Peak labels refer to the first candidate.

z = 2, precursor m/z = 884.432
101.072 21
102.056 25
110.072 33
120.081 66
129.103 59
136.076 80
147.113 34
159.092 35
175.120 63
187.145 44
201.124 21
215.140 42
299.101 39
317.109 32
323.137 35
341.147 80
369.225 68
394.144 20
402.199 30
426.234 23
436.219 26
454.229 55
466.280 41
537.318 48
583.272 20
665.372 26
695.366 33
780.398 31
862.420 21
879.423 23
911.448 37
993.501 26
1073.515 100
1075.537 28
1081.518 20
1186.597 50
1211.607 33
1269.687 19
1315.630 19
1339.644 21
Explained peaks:
y1 +K 147.113
y8 879.423
b4 317.109
y1-H2O 129.103
b4-H2O 299.101
imm F 120.081
Match: DGSGIGAAFISAM[Oxidation]VVNDK
Confidence: toss-up, 60%
Measured neutral mass: 1766.849 Da

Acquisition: The sample material stems from Trypanosoma brucei. Recorded for this sample: material: cells; time: bloodstream form. Digestion enzyme: trypsin. Acquisition instrument: Q Exactive. Where isotope peaks gave a fragment's charge, it was converted to its singly charged m/z.